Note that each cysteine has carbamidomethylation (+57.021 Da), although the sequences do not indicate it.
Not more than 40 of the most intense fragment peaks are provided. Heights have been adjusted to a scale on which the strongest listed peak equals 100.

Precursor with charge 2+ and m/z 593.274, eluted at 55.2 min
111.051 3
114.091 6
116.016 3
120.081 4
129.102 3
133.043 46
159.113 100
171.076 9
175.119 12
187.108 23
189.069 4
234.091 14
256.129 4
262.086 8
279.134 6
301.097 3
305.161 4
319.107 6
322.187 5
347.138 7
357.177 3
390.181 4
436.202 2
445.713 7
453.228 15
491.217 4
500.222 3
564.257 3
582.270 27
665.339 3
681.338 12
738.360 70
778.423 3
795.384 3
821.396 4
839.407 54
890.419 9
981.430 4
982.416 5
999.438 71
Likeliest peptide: SVCTGVEMFR, 0.99
PTMs: only the fixed ones; Molecular formula: C49H80N14O16S2; Calculated mass: 1184.5318 Da; Intensity explained: 88%; Cleavages seen: 8 of 9; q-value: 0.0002; Source protein: Elongation factor Tu (tuf, A0A857DGL7); Organism: Dehalobacter restrictus; Neutral mass: 1184.533 Da; Residues the ladder does not order: S1-V2
Annotation:
ion	m/z
y1	175.119
y2	322.187
y3	453.228
y4	582.270
y5	681.338
y6	738.360
y7	839.407
y8	999.438
y8^2	500.222
b2	187.108
b3	347.138
y2-NH3	305.161
y3-NH3	436.202
y4-H2O	564.257
y7-H2O	821.396
y8-H2O	981.430
y8-NH3	982.416
y8-H2O^2	491.217
a2	159.113
CT-CO internal	234.091
CT internal	262.086
CTG-H2O internal	301.097
CTG internal	319.107
imm(F)	120.081
imm(C(cam))	133.043

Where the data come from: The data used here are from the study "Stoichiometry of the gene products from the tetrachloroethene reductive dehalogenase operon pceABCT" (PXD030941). Source species: Dehalobacter restrictus. The protease used was trypsin. Instrument and fragmentation method: Orbitrap Exploris 480, HCD.